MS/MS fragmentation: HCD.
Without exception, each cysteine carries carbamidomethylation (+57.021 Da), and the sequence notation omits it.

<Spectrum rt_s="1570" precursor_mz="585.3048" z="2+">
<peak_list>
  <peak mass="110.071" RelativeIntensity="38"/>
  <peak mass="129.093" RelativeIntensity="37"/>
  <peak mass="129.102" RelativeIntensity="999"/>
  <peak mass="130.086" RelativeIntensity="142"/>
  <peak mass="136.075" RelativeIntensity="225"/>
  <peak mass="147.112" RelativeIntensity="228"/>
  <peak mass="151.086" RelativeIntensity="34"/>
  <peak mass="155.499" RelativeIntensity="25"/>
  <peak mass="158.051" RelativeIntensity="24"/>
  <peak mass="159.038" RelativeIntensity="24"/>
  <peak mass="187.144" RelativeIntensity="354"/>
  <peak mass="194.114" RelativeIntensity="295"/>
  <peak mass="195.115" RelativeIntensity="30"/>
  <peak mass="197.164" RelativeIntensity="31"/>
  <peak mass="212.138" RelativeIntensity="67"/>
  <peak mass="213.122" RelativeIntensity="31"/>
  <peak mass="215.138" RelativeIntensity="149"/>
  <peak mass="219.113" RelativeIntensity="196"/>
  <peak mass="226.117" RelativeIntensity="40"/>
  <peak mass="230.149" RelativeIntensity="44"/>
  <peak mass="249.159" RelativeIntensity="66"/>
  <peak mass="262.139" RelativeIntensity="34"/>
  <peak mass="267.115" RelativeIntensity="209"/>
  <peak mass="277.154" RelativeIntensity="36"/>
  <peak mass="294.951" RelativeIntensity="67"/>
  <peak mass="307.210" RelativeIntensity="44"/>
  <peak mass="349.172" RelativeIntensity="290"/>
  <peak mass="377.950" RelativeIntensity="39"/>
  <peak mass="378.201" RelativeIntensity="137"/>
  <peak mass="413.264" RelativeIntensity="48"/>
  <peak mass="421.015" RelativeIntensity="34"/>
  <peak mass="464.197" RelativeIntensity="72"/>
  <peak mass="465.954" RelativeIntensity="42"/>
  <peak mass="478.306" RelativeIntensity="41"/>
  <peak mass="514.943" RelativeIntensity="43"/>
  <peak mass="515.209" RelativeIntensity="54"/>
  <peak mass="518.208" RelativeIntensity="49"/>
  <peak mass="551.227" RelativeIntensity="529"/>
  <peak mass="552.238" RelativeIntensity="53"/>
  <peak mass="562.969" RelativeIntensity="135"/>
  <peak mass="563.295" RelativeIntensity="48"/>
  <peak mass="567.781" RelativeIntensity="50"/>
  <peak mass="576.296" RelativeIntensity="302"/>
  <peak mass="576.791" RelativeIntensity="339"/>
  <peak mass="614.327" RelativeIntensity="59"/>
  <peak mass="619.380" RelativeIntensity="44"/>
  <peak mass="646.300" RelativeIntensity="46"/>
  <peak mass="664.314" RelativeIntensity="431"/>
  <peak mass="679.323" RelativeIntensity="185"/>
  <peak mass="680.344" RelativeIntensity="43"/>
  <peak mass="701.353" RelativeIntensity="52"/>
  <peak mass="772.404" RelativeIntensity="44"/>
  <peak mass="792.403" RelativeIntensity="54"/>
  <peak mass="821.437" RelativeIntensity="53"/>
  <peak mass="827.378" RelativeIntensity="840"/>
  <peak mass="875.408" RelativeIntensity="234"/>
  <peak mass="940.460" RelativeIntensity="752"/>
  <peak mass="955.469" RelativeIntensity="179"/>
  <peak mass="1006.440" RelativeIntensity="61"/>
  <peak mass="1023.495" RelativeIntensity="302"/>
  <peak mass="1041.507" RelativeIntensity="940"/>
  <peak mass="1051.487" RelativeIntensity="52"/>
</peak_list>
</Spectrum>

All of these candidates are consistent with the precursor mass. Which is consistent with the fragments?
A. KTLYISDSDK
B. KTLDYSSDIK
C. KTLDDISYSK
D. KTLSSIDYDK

A; KTLYISDSDK. How many b and y ions match? 13 for A, 6 for B, 6 for C and 7 for D.

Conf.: very strong, 99%
Assignments: y1-H2O = 129.102 | y1-NH3 = 130.086 | imm. Y = 136.075 | y1 = 147.112 | int. TL-CO = 187.144 | b2-H2O = 212.138 | b2-NH3 = 213.122 | int. TL = 215.138 | b2 = 230.149 | int. LY-CO = 249.159 | y2 = 262.139 | y5-H2O++ = 267.115 | int. LY = 277.154 | y3 = 349.172 | int. TLY = 378.201 | y4 = 464.197 | y5 = 551.227 | prec-H2O++ = 576.296 | prec-NH3++ = 576.791 | b5 = 619.380 | y6-H2O = 646.300 | y6 = 664.314 | b7 = 821.437 | y7 = 827.378 | y8 = 940.460 | b9 = 1023.495 | y9 = 1041.507